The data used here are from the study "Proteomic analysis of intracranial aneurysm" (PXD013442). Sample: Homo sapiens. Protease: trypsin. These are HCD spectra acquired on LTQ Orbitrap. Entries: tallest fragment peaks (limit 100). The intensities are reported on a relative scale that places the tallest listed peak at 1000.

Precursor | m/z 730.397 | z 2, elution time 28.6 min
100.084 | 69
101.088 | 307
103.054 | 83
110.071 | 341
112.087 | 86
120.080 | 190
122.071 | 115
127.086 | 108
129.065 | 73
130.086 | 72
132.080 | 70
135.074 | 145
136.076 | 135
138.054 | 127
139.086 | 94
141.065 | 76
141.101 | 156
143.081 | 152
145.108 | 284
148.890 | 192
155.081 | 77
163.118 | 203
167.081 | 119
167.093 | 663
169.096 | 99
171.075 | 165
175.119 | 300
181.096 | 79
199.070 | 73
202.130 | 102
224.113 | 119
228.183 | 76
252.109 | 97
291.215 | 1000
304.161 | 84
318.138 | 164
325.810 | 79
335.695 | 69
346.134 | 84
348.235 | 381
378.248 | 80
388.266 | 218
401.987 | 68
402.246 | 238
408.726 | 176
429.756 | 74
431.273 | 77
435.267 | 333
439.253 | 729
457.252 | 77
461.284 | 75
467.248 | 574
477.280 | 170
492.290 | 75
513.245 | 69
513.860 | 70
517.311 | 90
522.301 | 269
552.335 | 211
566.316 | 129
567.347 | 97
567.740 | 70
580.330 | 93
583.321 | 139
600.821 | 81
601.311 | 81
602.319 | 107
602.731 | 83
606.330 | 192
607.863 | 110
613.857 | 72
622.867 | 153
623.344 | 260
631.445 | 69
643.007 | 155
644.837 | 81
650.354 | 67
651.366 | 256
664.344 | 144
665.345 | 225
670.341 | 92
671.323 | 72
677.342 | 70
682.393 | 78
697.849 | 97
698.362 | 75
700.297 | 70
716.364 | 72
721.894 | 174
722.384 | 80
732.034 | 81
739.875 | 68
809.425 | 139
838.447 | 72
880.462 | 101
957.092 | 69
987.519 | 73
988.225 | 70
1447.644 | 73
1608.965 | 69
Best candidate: (+144.10)-AGH(+57.02)IAWTSSGK(+144.10)
Assignment confidence: likely, 70%
Peak labels:
imm. H: 110.071
tag ion: 145.108
y1+: 291.215
y2+: 348.235
y3+: 435.267
a3+: 439.253
b3+: 467.248
y4+: 522.301
a4+: 552.335
b4+: 580.330
y5+: 623.344
b5+: 651.366
y6+: 809.425
y7+: 880.462